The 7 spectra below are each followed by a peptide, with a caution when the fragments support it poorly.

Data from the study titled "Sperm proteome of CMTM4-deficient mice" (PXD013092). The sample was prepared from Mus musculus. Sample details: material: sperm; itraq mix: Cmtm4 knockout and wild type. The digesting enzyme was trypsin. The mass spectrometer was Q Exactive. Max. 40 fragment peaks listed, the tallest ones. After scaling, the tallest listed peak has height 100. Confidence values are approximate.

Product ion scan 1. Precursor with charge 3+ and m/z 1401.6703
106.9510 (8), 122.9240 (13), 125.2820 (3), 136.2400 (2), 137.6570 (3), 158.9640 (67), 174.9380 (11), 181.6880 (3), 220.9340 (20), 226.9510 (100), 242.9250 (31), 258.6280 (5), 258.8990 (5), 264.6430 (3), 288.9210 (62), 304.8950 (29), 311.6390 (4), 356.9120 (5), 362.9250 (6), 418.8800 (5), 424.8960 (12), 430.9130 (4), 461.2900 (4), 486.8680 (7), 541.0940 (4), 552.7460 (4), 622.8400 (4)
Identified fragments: none made
Hits: no confident match

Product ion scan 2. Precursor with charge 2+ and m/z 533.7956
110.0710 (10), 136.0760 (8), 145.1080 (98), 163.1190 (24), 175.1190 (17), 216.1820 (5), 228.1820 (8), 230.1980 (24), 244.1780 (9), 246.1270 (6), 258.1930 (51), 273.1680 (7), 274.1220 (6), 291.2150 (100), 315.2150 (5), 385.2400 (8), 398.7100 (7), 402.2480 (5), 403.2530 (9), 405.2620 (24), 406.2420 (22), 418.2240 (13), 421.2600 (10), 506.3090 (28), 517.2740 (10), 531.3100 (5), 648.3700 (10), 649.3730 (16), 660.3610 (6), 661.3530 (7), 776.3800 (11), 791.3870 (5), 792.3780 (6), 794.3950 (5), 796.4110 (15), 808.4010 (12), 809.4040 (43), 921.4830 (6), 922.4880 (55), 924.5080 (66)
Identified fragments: none made
Hits: not identified

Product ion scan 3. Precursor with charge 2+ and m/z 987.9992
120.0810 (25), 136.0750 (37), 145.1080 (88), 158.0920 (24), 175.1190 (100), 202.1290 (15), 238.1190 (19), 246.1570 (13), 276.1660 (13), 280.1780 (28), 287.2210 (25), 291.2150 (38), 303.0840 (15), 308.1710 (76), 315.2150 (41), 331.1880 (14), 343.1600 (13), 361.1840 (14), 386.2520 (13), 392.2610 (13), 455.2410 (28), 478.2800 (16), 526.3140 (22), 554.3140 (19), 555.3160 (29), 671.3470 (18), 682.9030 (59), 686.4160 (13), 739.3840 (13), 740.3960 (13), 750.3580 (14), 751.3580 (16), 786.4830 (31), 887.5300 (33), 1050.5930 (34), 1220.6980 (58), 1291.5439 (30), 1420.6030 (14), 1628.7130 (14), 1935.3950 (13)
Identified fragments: none made
Hits: no confident match

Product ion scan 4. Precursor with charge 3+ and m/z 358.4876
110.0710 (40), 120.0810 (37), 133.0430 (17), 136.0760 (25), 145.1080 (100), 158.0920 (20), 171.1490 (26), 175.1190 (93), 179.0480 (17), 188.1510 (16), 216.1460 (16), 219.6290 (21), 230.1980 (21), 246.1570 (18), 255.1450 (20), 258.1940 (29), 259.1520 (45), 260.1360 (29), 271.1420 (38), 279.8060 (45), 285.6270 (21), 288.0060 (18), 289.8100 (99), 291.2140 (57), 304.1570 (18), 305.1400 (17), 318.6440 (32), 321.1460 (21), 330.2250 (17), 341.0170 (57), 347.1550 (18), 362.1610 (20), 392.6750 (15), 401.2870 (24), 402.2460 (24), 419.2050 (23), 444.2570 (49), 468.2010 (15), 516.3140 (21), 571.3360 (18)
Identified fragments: none made
Hits: no reliable match

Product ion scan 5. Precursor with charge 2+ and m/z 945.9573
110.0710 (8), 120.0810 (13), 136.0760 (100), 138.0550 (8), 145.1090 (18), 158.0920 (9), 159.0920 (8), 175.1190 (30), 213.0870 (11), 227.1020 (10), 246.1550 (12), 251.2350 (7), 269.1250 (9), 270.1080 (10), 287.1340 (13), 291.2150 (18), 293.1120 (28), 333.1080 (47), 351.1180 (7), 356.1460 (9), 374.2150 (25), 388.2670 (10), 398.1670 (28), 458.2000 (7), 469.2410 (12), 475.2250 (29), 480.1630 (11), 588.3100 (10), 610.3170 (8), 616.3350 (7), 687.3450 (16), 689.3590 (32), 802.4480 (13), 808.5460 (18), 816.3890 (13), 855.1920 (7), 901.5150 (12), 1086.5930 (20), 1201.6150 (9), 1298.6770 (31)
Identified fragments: none made
Hits: no reliable match

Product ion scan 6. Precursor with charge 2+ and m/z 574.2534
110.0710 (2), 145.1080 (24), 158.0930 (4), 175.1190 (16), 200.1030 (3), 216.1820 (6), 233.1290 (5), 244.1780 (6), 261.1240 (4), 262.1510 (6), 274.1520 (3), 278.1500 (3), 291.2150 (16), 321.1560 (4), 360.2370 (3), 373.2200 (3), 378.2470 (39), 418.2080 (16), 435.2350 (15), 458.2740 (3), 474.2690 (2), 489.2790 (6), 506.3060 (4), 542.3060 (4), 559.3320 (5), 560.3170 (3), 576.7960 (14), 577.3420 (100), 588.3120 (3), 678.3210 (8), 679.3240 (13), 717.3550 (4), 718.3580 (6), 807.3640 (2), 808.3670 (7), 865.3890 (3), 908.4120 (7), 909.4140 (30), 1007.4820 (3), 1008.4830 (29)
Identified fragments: none made
Hits: none found

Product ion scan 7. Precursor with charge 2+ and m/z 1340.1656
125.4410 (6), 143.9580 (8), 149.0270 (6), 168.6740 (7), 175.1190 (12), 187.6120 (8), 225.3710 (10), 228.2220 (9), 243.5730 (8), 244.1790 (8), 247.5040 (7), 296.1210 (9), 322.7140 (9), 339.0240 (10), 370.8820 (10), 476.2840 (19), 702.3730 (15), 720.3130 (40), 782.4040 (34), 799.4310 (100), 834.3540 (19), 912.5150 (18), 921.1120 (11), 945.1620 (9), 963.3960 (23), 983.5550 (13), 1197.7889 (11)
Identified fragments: none made
Hits: unidentified